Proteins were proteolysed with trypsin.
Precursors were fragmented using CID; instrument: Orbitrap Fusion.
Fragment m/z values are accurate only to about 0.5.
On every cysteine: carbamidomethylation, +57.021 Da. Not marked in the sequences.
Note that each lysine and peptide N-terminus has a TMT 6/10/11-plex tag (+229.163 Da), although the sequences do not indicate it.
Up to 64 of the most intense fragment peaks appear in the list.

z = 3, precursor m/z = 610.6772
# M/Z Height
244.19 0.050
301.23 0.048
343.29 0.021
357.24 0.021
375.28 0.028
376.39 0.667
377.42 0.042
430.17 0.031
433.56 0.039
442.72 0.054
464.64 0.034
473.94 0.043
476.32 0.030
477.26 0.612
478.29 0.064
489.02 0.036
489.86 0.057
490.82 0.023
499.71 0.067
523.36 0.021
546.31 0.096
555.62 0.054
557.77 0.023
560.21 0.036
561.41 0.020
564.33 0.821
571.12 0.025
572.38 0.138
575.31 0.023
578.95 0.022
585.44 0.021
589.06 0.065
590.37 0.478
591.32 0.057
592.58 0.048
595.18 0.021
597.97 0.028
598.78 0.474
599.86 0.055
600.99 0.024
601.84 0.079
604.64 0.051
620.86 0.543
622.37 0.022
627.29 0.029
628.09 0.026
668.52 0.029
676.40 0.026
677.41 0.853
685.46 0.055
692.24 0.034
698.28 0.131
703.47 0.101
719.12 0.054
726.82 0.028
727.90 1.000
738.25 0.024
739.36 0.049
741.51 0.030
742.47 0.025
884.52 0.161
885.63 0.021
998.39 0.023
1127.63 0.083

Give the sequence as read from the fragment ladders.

Precursor at m/z 610.6772 and 3+, hence neutral mass 1829.010 Da.

y ladder, read from the C-terminal end, beginning with water plus a proton (19.018):
y1 376.39: +357.37 = K(+229.16)
y2 477.26: +100.87 = T
y3 590.37: +113.11 = L/I
y4 703.47: +113.10 = L/I
Intact peptide (MH+) less the final y ion: 1126.55 = residues not identified by this step

b series, read from the N-terminus, starting from a proton (1.007):
b1 301.23: +300.22 = A with the terminal +229.16
b? 627.29: +326.06 = a gap consistent with Y + Y
b? 698.28: +70.99 = A
b? 884.52: +186.24 = W
b? 998.39: +113.87 = N
b? 1127.63: +129.24 = E

What the steps support is A<gap 326.06>AWNELLTK; they leave the rest open. L is written for L/I.

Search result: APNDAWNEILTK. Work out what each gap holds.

- PND: calculated 326.123, observed 326.06
Total: 1829.009 Da calculated, 1829.010 Da from the precursor.

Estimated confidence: high, 99%
Annotated peaks: y1 at 376.39; y2 at 477.26; y3 at 590.37; y4 at 703.47; y6²⁺ at 473.94; b1 at 301.23; b4 at 627.29; b5 at 698.28; b6 at 884.52; b7 at 998.39; b8 at 1127.63; b8²⁺ at 564.33; b9²⁺ at 620.86; b10²⁺ at 677.41; b11²⁺ at 727.90; y3-H2O at 572.38; y4-H2O at 685.46; y1+i at 377.42; y2+i at 478.29; y3+i at 591.32; b6+i at 885.63